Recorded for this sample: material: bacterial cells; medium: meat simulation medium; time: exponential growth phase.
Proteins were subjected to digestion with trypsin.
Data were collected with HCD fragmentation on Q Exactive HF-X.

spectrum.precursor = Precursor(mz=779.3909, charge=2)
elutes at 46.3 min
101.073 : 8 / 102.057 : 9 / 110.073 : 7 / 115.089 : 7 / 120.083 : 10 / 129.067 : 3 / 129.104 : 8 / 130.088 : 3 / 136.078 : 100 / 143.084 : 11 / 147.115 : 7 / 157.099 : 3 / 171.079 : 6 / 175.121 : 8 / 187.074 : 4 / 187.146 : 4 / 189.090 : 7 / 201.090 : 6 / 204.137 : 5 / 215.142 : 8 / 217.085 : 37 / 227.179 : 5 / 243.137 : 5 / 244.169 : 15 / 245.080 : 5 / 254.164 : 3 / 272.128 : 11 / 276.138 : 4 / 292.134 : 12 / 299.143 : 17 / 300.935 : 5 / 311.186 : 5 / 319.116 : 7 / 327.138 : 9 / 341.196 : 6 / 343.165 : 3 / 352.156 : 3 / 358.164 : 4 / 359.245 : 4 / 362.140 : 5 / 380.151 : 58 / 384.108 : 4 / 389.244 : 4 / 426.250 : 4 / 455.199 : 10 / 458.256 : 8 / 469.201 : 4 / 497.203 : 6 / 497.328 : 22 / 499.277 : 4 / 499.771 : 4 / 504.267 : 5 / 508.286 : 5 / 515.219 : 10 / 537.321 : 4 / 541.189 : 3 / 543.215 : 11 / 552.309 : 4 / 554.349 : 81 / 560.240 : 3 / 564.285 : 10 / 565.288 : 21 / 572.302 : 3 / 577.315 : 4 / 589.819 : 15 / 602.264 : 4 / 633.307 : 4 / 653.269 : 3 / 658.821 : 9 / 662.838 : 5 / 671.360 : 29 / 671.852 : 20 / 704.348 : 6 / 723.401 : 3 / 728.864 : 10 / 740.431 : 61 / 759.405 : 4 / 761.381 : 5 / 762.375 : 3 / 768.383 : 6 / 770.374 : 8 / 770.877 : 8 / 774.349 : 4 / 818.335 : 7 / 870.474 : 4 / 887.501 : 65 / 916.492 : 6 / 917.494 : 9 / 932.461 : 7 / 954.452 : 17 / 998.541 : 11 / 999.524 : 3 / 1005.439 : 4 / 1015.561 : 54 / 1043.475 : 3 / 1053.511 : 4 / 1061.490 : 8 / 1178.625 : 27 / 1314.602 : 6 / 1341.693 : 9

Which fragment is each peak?
147.115: y1+ +K | 244.169: y2+ +P | 497.328: y4+ +PR | 554.349: y5+ +G | 740.431: y6+ +W | 887.501: y7+ +F | 1015.561: y8+ +Q | 508.286: y8++ | 1178.625: y9+ +Y | 589.819: y9++ | 1341.693: y10+ +Y | 728.864: y11++ +D | 217.085: b2+ +TD | 380.151: b3+ +Y | 543.215: b4+ +Y | 1314.602: b10+ | 129.104: y1-H2O+ | 130.088: y1-NH3+ | 537.321: y5-NH3+ | 723.401: y6-NH3+ | 870.474: y7-NH3+ | 998.541: y8-NH3+ | 499.771: y8-NH3++ | 662.838: y10-NH3++ | 362.140: b3-H2O+ | 653.269: b5-H2O+ | 189.090: a2+ | 352.156: a3+ | 515.219: a4+ | 770.877: p-NH3++ | 254.164: int(PR) | 276.138: int(QF) | 292.134: int(YQ) | 299.143: int(YY-CO) | 311.186: int(GPR) | 327.138: int(YY) | 455.199: int(YYQ) | 101.073: immonium Q | 120.083: immonium F | 136.078: immonium Y

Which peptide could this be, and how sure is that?
TDYYQFWGPRPK
Est. probability: 99%

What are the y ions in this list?
y1, y2, y4, y5, y6, y7, y8, y9, y10 and y11.